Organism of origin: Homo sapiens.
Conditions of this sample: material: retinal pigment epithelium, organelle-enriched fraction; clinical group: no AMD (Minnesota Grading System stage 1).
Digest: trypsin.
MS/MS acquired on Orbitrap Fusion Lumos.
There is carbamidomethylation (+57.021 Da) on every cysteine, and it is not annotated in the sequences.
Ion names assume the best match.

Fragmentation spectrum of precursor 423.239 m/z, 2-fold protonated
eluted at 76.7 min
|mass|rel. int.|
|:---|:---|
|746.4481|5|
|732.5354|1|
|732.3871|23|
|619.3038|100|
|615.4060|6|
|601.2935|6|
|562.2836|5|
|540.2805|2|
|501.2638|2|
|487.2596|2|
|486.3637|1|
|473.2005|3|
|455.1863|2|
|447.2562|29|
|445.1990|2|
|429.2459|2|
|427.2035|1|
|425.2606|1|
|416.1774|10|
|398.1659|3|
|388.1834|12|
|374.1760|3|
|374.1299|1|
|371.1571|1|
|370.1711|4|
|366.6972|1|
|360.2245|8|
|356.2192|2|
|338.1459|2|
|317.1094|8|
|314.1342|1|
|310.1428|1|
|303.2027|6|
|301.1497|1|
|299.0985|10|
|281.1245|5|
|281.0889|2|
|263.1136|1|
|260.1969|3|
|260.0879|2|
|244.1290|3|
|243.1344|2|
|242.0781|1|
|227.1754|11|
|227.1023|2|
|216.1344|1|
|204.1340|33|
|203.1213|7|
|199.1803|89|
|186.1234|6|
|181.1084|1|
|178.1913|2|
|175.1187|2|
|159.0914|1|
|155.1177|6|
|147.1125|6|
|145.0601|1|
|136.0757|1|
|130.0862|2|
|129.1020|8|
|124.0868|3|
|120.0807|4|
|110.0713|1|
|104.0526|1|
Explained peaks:
y1 +K: 147.1125
y2 +G: 204.1340
y3 +V: 303.2027
y4 +G: 360.2245
y5 +S: 447.2562
y6 +D: 562.2836
y7 +G: 619.3038
y8 +I: 732.3871
y8^2: 366.6972
b2 +LI: 227.1754
y1-H2O: 129.1020
y1-NH3: 130.0862
y2-H2O: 186.1234
y5-H2O: 429.2459
y7-H2O: 601.2935
y7-H2O^2: 301.1497
a2: 199.1803
SG internal: 145.0601
GDS-H2O internal: 242.0781
SGV internal: 244.1290
GDS internal: 260.0879
GDSG internal: 317.1094
Ranked matches:
1. LIGDSGVGK - tentative
2. ILGDSGVGK - tentative
3. IIGDSGVGK - doubtful